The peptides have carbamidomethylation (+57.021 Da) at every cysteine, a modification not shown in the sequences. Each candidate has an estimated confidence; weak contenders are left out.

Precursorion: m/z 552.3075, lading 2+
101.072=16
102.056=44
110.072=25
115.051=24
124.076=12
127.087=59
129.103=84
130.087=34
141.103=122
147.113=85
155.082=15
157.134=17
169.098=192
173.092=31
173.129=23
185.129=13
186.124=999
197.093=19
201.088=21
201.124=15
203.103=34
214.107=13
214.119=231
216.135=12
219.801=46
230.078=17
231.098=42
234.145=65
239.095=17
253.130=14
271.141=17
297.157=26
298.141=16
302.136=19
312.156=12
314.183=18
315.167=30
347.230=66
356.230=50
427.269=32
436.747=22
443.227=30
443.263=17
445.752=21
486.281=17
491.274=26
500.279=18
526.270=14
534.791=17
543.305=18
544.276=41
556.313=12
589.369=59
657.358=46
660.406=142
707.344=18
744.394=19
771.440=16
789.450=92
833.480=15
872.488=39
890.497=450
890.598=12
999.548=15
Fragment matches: imm(E) = 102.06; y1-H2O = 129.10; y1-NH3 = 130.09; y1 = 147.11; int EA-CO = 173.09; int VT-CO = 173.13; a2 = 186.12; b2-NH3 = 197.09; int EA = 201.09; int VT = 201.12; int TE-CO = 203.10; b2 = 214.12; y2-H2O = 216.14; int TE = 231.10; y2 = 234.15; b3-H2O = 297.16; b3-NH3 = 298.14; int TEA = 302.14; int AK(+114.04) = 314.18; b3 = 315.17; y3 = 347.23; int K(+114.04)L = 356.23; int AK(+114.04)L = 427.27; y7-H2O²⁺ = 436.75; int EAK(+114.04) = 443.23; int K(+114.04)LS = 443.26; y7²⁺ = 445.75; y8-H2O²⁺ = 486.28; precursor-H2O²⁺ = 543.31; int TEAK(+114.04) = 544.28; int EAK(+114.04)L = 556.31; y4 = 589.37; y5 = 660.41; y6-H2O = 771.44; y6 = 789.45; y7-H2O = 872.49; y7 = 890.50
Peptide call: NVTEAK(+114.04)LSK 99%
Mods: a diglycine remnant of ubiquitin on K6
Formula: C46H82N14O17
Theoretical neutral mass: 1102.5982 Da
Mass error: +2.0 ppm
Explained intensity: 78%
Bond coverage: 7 of 8
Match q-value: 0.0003
Protein match: S1 RNA-binding domain-containing protein 1 (SRBD1, Q8N5C6)
Protein positions: 950-958
Organism: Homo sapiens
Measured neutral mass: 1102.600 Da
Order not shown by the fragments: N1-V2

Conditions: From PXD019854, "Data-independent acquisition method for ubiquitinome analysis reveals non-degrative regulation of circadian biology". The sample was sourced from Homo sapiens. Sample conditions: strain: U2OS; material: cells; treatment: MG132 (proteasome inhibitor); dose: 10 µM; time: 4 h; medium: DMEM with 10% fetal bovine serum; extract: diGly (K-ε-GG) antibody enrichment; fraction: pool P2. Proteolysis: trypsin. MS instrument: Q Exactive | fragmentation: HCD.